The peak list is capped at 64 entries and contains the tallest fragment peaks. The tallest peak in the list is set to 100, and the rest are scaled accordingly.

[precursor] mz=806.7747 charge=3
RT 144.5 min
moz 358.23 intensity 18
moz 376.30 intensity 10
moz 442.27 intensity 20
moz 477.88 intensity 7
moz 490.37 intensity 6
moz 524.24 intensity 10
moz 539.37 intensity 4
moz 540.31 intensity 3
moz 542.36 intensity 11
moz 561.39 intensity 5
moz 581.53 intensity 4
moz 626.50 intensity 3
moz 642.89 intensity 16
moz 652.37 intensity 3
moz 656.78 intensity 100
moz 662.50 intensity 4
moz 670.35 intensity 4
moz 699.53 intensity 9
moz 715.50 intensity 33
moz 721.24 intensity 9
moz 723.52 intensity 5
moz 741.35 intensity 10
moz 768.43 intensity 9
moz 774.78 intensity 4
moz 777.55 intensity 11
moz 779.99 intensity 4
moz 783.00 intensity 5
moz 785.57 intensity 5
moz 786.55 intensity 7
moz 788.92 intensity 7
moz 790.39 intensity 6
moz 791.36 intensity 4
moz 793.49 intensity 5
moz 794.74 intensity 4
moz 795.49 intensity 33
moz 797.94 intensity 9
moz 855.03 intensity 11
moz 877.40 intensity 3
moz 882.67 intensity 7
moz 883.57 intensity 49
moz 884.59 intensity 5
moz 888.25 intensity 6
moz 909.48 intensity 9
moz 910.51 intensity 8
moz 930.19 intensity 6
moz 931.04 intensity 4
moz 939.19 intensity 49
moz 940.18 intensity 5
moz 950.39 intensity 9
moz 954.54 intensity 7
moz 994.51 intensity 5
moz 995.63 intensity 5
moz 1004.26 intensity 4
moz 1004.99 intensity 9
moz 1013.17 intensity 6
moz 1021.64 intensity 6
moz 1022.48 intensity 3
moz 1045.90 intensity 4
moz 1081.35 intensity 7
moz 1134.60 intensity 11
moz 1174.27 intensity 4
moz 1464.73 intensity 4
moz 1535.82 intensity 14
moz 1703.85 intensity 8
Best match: LDVTLGPVPEIGGSEAPAPQNK[+229.1629] (99%)
Modified residues: a TMT 6/10/11-plex tag on K22
Formula: C104[13C]4H177N26[15N]O35
Precursor error: +0.7 ppm
Intensity explained: 55%
Bonds covered: 11 of 21
From protein: Probable rRNA-processing protein EBP2 (EBNA1BP2, Q99848)
Residues: 70-91
Fragment ions: 358.23 (y4++ or y1-H2O), 376.30 (y1), 442.27 (y6++), 477.88 (y7++), 490.37 (y2), 524.24 (b5-H2O), 542.36 (b5), 642.89 (y11++), 699.53 (y12++), 715.50 (y4), 768.43 (b16++ or y5-H2O), 777.55 (b8-H2O), 786.55 (y5), 795.49 (b8), 883.57 (y6), 884.59 (y6 iso1), 930.19 (y17-H2O++), 939.19 (y17++), 954.54 (y7), 995.63 (y18++), 1013.17 (b21-H2O++), 1021.64 (b10), 1022.48 (b10 iso1), 1134.60 (b11), 1464.73 (b15), 1535.82 (b16), 1703.85 (b18)

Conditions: The sample was taken from Homo sapiens. Experimental condition: run type: fraction series; strain: Jurkat; material: cells; health: T-cell acute lymphoblastic leukemia cell line; time: 4 hours; tmt channels: vehicle (DMSO) x3, ALV1 1 µM, ALV2 1 µM; fraction: 7. The proteins underwent trypsin digestion. Instrument: Orbitrap Fusion Lumos (fragmentation by CID). Fragment m/z values are accurate only to about 0.5.